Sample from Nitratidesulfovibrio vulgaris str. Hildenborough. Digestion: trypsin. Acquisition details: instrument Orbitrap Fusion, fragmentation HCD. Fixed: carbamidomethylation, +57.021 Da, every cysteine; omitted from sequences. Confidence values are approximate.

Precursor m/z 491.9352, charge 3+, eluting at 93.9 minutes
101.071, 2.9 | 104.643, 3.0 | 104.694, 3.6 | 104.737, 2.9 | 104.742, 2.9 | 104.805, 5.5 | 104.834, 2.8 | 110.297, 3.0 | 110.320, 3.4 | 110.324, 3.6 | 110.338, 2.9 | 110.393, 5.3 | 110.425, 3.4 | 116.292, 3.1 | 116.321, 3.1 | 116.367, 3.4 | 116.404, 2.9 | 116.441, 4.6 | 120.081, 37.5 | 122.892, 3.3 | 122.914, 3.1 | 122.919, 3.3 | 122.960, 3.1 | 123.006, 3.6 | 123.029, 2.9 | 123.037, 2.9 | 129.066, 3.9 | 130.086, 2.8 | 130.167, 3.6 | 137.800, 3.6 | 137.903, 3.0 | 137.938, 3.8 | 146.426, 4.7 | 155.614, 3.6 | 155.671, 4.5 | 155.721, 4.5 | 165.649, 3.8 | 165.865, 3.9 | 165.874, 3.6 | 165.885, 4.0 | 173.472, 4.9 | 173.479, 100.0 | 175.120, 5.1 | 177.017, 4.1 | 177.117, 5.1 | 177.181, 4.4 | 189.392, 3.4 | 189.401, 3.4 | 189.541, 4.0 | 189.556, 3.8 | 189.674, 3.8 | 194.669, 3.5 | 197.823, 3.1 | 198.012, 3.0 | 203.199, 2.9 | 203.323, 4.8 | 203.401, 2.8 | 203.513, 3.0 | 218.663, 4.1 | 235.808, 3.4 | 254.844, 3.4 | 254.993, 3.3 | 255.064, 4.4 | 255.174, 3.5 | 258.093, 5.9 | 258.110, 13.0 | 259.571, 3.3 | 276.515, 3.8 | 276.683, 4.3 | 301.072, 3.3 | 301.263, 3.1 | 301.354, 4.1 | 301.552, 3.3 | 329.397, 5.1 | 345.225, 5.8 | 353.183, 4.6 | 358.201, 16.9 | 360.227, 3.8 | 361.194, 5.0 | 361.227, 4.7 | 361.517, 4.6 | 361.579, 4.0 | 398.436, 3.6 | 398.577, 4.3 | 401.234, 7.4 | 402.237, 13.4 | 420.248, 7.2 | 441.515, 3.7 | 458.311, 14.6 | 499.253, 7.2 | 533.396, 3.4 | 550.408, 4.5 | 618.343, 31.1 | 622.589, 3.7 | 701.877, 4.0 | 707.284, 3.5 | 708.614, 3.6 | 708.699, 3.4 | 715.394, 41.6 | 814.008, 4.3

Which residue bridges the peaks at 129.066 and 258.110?
It works out to 129.044, which fits glutamate (E) (residue mass 129.043).

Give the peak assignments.
175.120 [y1+], 345.225 [y3+], 458.311 [y4+], 618.343 [y5+], 715.394 [y6+], 358.201 [y6++], 129.066 [b2+], 258.110 [b3+], 499.253 [b5+], 101.071 [a2+], 120.081 [immonium F]

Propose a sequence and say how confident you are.
GAEQILFPCLVAR, near certain, 99%

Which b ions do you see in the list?
b2, b3 and b5.

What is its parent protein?
Tryptophanase (tnaA, Q729Z3), residues 101 to 113.

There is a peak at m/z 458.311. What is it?
m/z 458.311, ion y4+, the last 4 residues (LVAR), charge 1+.